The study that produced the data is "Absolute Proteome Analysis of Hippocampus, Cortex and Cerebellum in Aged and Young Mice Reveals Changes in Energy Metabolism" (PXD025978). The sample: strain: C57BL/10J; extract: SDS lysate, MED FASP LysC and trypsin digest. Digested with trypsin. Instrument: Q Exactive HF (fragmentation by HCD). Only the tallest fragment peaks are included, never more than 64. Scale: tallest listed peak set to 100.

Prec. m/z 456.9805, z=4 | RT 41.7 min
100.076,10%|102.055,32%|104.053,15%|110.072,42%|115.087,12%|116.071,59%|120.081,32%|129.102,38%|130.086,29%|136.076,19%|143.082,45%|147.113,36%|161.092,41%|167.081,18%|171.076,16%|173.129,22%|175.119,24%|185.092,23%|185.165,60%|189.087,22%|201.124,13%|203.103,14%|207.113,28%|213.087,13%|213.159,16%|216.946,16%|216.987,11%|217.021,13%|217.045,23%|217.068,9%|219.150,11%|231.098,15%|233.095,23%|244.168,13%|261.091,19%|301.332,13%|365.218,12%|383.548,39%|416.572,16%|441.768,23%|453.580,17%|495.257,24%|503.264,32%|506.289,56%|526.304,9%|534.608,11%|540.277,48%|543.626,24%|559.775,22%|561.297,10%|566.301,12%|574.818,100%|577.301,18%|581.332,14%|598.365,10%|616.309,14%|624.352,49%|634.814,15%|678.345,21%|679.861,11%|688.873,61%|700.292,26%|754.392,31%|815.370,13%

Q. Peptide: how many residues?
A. The peptide is 15 residues long.

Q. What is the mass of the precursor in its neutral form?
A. That works out to 1823.893 Da: (m/z − 1.00728) × 4.

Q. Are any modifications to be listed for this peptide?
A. Nope.

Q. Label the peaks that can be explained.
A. 175.119 y1 +R, 526.304 y4 +HLT, 441.768 y7^2 +LSR, 506.289 y8^2 +E, 574.818 y9^2 +H, 383.548 y9^3, 624.352 y10^2 +V, 416.572 y10^3, 688.873 y11^2 +E, 754.392 y12^2 +M, 503.264 y12^3, 189.087 b2 +ST, 566.301 y9-NH3^2, 171.076 b2-H2O, 161.092 a2, 102.055 imm. E, 104.053 imm. M, 110.072 imm. H

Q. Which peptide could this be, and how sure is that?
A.
#1 STEMEVHELSRHLTR - very strong, 99%